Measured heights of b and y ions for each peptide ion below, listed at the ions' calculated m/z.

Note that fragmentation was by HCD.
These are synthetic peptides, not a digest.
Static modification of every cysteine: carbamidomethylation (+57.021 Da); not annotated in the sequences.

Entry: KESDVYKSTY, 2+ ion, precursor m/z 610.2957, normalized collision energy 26
(519.759, 999) = b9(2+)
(962.447, 990) = y8
(850.430, 819) = b7
(1091.489, 805) = y9
(722.336, 703) = b6
(283.129, 659) = y2
(661.319, 538) = y5
(559.272, 479) = b5
(498.256, 454) = y4
(460.204, 416) = b4
(760.388, 331) = y6
(182.081, 296) = y1
(370.161, 289) = y3
(937.463, 272) = b8
(258.145, 201) = b2
(469.235, 168) = b8(2+)
(875.415, 155) = y7
(1038.510, 131) = b9
(345.177, 117) = b3
(425.719, 34) = b7(2+)

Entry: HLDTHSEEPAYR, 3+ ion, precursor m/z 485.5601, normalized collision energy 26
(506.272, 999) = y4
(475.204, 623) = b8(2+)
(851.389, 570) = y7
(545.252, 504) = y9(2+)
(659.307, 422) = y11(2+)
(302.646, 386) = b5(2+)
(635.315, 344) = y5
(410.683, 322) = b7(2+)
(366.177, 319) = b3
(346.162, 318) = b6(2+)
(602.765, 288) = y10(2+)
(764.357, 251) = y6
(251.150, 193) = b2
(253.640, 156) = y4(2+)
(494.728, 117) = y8(2+)
(604.284, 105) = b5
(467.225, 103) = b4
(175.119, 101) = y1
(559.249, 81) = b10(2+)
(409.219, 51) = y3
(523.731, 46) = b9(2+)
(426.198, 46) = y7(2+)
(949.401, 42) = b8
(338.182, 22) = y2
(820.358, 19) = b7
(382.682, 17) = y6(2+)
(691.316, 15) = b6
(640.781, 14) = b11(2+)

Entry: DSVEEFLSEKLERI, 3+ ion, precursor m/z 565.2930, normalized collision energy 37
(874.499, 999) = y7
(696.872, 461) = y11(2+)
(567.830, 326) = y9(2+)
(987.583, 323) = y8
(658.425, 302) = y5
(203.066, 291) = b2
(632.351, 281) = y10(2+)
(530.330, 267) = y4
(437.753, 227) = y7(2+)
(494.295, 222) = y8(2+)
(787.467, 221) = y6
(1134.652, 162) = y9
(417.246, 147) = y3
(746.406, 113) = y12(2+)
(288.203, 108) = y2
(132.102, 61) = y1
(329.716, 55) = y5(2+)
(1263.694, 45) = y10
(302.135, 30) = b3
(394.237, 22) = y6(2+)

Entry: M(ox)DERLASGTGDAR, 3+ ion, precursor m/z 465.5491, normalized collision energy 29
(246.156, 999) = y2
(663.306, 481) = y7
(418.204, 470) = y4
(576.274, 366) = y6
(624.302, 315) = y12(2+)
(566.789, 231) = y11(2+)
(519.252, 213) = y5
(331.152, 188) = b5(2+)
(732.334, 158) = b6
(366.671, 148) = b6(2+)
(661.297, 135) = b5
(548.213, 115) = b4
(260.130, 107) = y5(2+)
(361.183, 87) = y3
(274.610, 83) = b4(2+)
(410.187, 75) = b7(2+)
(502.268, 71) = y10(2+)
(734.343, 67) = y8
(876.388, 61) = b8
(263.070, 58) = b2
(819.367, 55) = b7
(175.119, 40) = y1
(332.156, 30) = y7(2+)
(438.698, 29) = b8(2+)
(489.221, 21) = b9(2+)
(288.640, 18) = y6(2+)
(209.606, 16) = y4(2+)
(392.112, 14) = b3
(847.427, 13) = y9
(367.675, 9) = y8(2+)
(575.246, 8) = b11(2+)

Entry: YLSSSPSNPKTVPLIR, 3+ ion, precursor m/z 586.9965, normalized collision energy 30
(741.917, 999) = y14(2+)
(611.369, 264) = y11(2+)
(923.604, 125) = y8
(798.459, 115) = y15(2+)
(654.885, 113) = y12(2+)
(698.401, 104) = y13(2+)
(277.155, 96) = b2
(498.340, 62) = y4
(175.119, 31) = y1
(597.408, 23) = y5
(1221.731, 20) = y11
(519.327, 19) = y9(2+)
(826.551, 17) = y7
(462.305, 16) = y8(2+)
(1037.647, 10) = y9
(364.187, 9) = b3
(1308.763, 7) = y12
(562.843, 6) = y10(2+)

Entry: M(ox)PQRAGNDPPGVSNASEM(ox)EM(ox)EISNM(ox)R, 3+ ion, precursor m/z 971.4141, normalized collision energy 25
(886.384, 999) = b8
(523.229, 524) = y4
(1013.929, 320) = y18(2+)
(754.849, 208) = b15(2+)
(618.793, 163) = b12(2+)
(1404.544, 161) = y11
(1236.579, 130) = b12
(983.436, 127) = b9
(569.259, 124) = b11(2+)
(1041.434, 117) = y8
(765.356, 113) = y6
(436.197, 112) = y3
(965.403, 111) = y17(2+)
(636.313, 108) = y5
(443.695, 100) = b8(2+)
(936.404, 93) = b18(2+)
(1188.469, 92) = y9
(912.391, 87) = y7
(175.119, 84) = y1
(492.222, 80) = b9(2+)
(322.154, 71) = y2
(771.357, 66) = b7
(719.331, 64) = b14(2+)
(862.886, 63) = b17(2+)
(1317.512, 59) = y10
(738.294, 58) = y12(2+)
(702.776, 55) = y11(2+)
(529.255, 53) = b4
(838.832, 48) = y14(2+)
(1437.654, 47) = b14
(1508.691, 46) = b15
(594.738, 44) = y9(2+)

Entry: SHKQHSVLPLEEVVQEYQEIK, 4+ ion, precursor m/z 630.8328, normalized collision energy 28
(693.362, 999) = b12(2+)
(742.896, 533) = b13(2+)
(937.463, 319) = y7
(628.841, 310) = b11(2+)
(809.404, 248) = y6
(680.361, 204) = y5
(754.378, 200) = b19(3+)
(564.320, 171) = b10(2+)
(469.235, 149) = y7(2+)
(792.073, 149) = b20(3+)
(1036.531, 148) = y8
(147.113, 124) = y1
(917.495, 91) = b8
(459.251, 85) = b8(2+)
(518.769, 82) = y8(2+)
(462.577, 71) = b12(3+)
(260.197, 63) = y2
(517.298, 62) = y4
(225.098, 58) = b2
(507.778, 57) = b9(2+)
(389.239, 50) = y3
(920.981, 43) = b16(2+)
(495.600, 40) = b13(3+)
(419.563, 39) = b11(3+)
(568.303, 39) = y9(2+)
(856.460, 37) = b15(2+)
(804.411, 32) = b7
(614.323, 27) = b16(3+)
(618.311, 27) = b5
(1002.513, 24) = b17(2+)
(338.854, 23) = b9(3+)
(1135.599, 20) = y9
(1131.063, 20) = b19(2+)
(528.623, 19) = b14(3+)
(711.364, 18) = b18(3+)
(340.684, 13) = y5(2+)

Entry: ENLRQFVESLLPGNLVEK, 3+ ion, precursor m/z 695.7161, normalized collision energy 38
(756.425, 999) = y7
(1103.548, 261) = b9
(788.405, 254) = b6
(378.716, 227) = y7(2+)
(887.473, 203) = b7
(659.372, 174) = y6
(869.509, 163) = y8
(1016.516, 162) = b8
(1216.632, 156) = b10
(375.224, 116) = y3
(641.337, 75) = b5
(394.706, 67) = b6(2+)
(513.278, 61) = b4
(276.155, 60) = y2
(147.113, 56) = y1
(488.308, 53) = y4
(444.240, 50) = b7(2+)
(602.351, 47) = y5
(508.762, 36) = b8(2+)
(1329.716, 36) = b11
(244.093, 31) = b2
(552.278, 28) = b9(2+)
(742.399, 25) = b13(2+)
(982.593, 8) = y9

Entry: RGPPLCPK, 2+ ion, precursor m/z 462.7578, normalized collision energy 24
(681.350, 999) = b6
(244.166, 899) = y2
(521.319, 357) = b5
(147.113, 146) = y1
(404.196, 139) = y3
(768.407, 79) = y7
(711.386, 44) = y6
(341.179, 42) = b6(2+)
(214.130, 40) = b2
(261.163, 20) = b5(2+)
(204.621, 17) = b4(2+)